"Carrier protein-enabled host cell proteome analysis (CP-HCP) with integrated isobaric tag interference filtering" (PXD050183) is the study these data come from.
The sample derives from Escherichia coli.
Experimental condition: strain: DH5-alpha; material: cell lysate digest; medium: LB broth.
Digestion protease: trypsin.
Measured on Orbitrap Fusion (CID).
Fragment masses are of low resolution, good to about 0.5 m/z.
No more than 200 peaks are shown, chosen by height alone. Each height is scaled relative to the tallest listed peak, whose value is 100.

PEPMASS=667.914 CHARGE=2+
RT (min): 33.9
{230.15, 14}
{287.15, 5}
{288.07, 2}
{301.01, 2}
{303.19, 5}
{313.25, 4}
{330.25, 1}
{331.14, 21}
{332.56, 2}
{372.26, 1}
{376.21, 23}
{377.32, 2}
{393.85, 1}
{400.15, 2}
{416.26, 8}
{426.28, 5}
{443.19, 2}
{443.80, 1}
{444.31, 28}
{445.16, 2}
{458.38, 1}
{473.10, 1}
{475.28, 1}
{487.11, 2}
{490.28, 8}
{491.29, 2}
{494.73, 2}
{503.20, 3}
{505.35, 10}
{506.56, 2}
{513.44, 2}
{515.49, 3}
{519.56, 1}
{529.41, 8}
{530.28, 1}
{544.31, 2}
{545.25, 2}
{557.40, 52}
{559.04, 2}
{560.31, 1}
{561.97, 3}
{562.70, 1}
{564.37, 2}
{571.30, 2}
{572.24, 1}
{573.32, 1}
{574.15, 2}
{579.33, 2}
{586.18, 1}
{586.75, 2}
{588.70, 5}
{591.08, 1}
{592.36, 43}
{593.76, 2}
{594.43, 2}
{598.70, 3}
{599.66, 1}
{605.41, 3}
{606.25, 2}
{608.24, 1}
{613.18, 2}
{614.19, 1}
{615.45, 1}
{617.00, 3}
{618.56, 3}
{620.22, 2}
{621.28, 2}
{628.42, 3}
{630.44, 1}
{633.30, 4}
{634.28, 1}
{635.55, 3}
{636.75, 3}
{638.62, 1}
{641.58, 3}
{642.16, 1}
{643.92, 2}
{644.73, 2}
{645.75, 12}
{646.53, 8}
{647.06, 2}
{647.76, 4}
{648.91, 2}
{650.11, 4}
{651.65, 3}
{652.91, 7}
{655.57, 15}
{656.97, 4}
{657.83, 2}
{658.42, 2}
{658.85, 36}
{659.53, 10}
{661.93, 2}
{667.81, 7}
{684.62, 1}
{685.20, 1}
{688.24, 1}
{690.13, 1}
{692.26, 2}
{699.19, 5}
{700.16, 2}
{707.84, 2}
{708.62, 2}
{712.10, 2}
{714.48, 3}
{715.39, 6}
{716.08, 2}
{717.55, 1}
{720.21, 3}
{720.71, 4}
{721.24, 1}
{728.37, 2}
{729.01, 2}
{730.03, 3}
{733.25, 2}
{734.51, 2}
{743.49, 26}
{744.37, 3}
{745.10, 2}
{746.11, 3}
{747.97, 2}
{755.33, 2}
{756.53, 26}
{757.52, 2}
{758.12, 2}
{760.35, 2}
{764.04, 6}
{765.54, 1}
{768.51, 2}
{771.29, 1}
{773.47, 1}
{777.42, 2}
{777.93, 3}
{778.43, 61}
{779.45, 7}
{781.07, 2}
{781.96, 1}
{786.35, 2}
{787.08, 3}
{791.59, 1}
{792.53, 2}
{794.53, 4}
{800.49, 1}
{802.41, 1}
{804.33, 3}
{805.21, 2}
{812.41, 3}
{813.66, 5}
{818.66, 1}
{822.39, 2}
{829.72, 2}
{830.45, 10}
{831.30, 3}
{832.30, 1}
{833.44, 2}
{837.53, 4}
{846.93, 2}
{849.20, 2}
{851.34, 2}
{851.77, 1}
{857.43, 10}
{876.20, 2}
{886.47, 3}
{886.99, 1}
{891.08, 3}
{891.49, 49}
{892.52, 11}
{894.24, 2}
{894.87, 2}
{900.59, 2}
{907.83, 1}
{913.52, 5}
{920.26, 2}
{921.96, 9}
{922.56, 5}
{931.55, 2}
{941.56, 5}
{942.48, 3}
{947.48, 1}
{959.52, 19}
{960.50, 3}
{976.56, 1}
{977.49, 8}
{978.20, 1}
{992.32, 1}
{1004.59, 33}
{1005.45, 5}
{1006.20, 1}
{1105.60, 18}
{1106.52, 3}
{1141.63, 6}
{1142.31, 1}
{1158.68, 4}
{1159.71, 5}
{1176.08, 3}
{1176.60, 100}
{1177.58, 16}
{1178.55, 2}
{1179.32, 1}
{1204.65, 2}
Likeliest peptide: [+229.1629]-TILWSEK[+229.1629] [almost certain]
Protein match: Formate acetyltransferase 1 (pflB, P09373)
Peptide ends: one end was not made by the enzyme
Peak identities: 303.19 a1, 331.14 b1, 376.21 y1, 377.32 y1 iso1, 416.26 a2, 426.28 b2-H2O, 444.31 b2, 445.16 b2 iso1, 505.35 y2, 529.41 a3, 557.40 b3, 592.36 y3, 658.85 prec-H2O^2, 743.49 b4, 744.37 b4 iso1, 778.43 y4, 779.45 y4 iso1, 812.41 b5-H2O, 830.45 b5, 831.30 b5 iso1, 891.49 y5, 892.52 y5 iso1, 931.55 a6, 941.56 b6-H2O, 942.48 b6-H2O iso1, 959.52 b6, 960.50 b6 iso1, 1004.59 y6, 1005.45 y6 iso1